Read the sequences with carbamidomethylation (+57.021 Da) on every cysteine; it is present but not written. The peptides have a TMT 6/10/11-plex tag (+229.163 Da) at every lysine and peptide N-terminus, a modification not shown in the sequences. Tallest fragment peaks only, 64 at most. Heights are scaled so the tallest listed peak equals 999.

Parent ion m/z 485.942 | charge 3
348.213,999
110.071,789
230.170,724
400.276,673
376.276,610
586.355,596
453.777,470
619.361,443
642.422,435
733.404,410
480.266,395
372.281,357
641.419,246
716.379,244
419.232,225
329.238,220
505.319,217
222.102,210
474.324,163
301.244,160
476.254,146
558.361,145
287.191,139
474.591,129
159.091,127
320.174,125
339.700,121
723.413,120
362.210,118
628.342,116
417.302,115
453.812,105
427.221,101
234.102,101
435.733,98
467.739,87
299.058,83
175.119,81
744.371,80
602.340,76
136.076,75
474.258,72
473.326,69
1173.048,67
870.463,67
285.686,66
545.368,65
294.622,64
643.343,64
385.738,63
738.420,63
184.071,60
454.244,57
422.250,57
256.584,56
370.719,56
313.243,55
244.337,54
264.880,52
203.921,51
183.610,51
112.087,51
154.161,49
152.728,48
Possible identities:
* GIWHNNEK 99%
Modifications: only the fixed ones; Formula: C60[13C]8H104N16[15N]2O17; Explained intensity: 56%; Organism: Felis catus; Order not shown by the fragments: none
Peak identities: 376.276 y_1 | 505.319 y_2 | 619.361 y_3 | 733.404 y_4 | 870.463 y_5 | 435.733 y_5++ | 287.191 b_1 | 400.276 b_2 | 586.355 b_3 | 723.413 b_4 | 362.210 b_4++ | 419.232 b_5++ | 476.254 b_6++ | 602.340 y_3-NH3 | 716.379 y_4-NH3 | 427.221 y_5-NH3++ | 467.739 b_6-NH3++ | 372.281 a_2 | 558.361 a_3 | 480.266 parent-NH3+++ | 110.071 immonium H | 159.091 immonium W | 230.170 whole tag

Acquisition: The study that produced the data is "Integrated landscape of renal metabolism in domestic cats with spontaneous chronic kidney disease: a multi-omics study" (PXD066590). Sample from Felis catus. Conditions of this sample: material: kidney medulla. Protease used: trypsin. Acquisition instrument: Orbitrap Fusion Lumos.